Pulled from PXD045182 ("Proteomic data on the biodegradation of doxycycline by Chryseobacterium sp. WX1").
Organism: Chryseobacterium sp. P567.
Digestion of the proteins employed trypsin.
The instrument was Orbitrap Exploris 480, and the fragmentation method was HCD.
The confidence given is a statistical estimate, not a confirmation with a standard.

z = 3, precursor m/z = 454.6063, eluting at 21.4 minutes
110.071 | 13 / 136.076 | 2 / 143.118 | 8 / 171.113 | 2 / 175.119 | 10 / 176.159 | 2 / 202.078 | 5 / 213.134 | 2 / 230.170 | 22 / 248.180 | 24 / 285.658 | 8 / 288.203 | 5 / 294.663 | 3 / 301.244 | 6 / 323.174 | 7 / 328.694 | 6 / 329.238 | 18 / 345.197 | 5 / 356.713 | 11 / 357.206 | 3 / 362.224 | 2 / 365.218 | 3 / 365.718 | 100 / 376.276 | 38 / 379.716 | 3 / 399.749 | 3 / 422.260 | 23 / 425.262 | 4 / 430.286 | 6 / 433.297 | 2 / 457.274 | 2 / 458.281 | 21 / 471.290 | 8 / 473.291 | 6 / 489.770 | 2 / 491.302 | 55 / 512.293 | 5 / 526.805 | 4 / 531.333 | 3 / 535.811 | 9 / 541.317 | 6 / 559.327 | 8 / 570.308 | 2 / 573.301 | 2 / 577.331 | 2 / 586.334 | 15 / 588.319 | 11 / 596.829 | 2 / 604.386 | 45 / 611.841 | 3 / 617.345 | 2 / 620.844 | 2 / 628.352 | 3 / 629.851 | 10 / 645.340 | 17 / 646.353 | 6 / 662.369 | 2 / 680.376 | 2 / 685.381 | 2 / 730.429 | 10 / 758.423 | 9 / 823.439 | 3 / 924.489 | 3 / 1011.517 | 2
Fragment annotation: 376.276 is y(1)+, 491.302 is y(2)+, 604.386 is y(3)+, 473.291 is b(2)+, 588.319 is b(3)+, 294.663 is b(3)++, 645.340 is b(4)+, 323.174 is b(4)++, 758.423 is b(5)+, 379.716 is b(5)++, 570.308 is b(3)-H2O+, 285.658 is b(3)-H2O++, 617.345 is a(4)+, 730.429 is a(5)+, 230.170 is whole tag
Assignment: DK[TMT6plex]DGILDK[TMT6plex] [secure, 99%]
Monoisotopic mass: 1360.7968 Da
Backbone bonds with an ion: 6 of 7
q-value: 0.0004